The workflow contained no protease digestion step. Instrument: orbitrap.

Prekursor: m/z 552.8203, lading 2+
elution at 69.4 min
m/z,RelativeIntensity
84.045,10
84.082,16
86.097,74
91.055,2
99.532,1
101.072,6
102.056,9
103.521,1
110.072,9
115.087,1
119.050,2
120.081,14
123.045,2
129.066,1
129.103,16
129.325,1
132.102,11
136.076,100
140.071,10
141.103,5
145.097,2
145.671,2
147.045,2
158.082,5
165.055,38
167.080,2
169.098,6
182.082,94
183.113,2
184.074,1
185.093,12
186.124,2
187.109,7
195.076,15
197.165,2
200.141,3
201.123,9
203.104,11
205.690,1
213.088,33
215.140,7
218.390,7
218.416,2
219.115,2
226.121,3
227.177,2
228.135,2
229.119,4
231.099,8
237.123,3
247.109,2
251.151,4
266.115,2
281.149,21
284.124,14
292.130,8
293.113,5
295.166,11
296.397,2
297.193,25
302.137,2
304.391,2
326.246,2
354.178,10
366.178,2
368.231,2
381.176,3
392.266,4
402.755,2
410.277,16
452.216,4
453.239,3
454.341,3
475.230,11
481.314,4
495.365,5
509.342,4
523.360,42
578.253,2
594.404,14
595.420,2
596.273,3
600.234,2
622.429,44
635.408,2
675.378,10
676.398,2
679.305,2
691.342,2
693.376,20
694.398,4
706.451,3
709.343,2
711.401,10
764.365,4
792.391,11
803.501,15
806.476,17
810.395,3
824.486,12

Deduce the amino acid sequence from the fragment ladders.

Precursor (2+) at m/z 552.8203: neutral mass 1103.626 Da.

y ladder from the C-terminus, baseline water + proton = 19.018:
y1 182.082: +163.064 = Y
y2 281.149: +99.067 = V
y 635.408: +354.259 = a gap of unknown composition
y 706.451: +71.043 = A
y 803.501: +97.050 = P
MH+ - last y ion: 301.13 = a gap of unknown composition

Stepping through the b ions from the N-terminus, beginning from a proton (1.007):
b2 231.099: +230.092 = a gap that may be E + T, or M + V (this step gives no order)
b3 302.137: +71.038 = A
b 711.401: +409.264 = a gap of unknown composition
b 824.486: +113.085 = L/I
From: last b ion; to: whole peptide (MH+ - H2O); difference: 262.14 = a gap that may be V + Y (this step gives no order)

Given the precursor mass, the b ion at 711.401 and the y ion at 635.408 break bonds that are 241.17 apart: a gap that may be K + L/I (this step gives no order)

Partial sequence: (230.092 Da)APA(241.17 Da)LVY. Mass does not tell L from I, so L stands for either.

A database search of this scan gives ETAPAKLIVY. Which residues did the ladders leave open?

230.092 Da is ET, whose residues add up to 230.090.
241.17 Da is KL, whose residues add up to 241.179.
Peptide mass: 1103.623 Da (calculated).

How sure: secure
Fragment annotation: 182.082 y(1); 281.149 y(2); 635.408 y(5); 706.451 y(6); 803.501 y(7); 231.099 b(2); 302.137 b(3); 711.401 b(7); 824.486 b(8); 213.088 b(2)-18; 284.124 b(3)-18; 381.176 b(4)-18; 452.216 b(5)-18; 806.476 b(8)-18; 102.056 a(1); 203.104 a(2); 141.103 int(AP-28); 169.098 int(AP); 200.141 int(AK); 227.177 int(LI); 297.193 int(PAK); 326.246 int(LIV); 368.231 int(APAK); 410.277 int(PAKL); 454.341 int(KLIV); 523.360 int(PAKLI); 622.429 int(PAKLIV); 84.045 immonium E-18; 84.082 immonium K-17; 86.097 immonium L/I; 136.076 immonium Y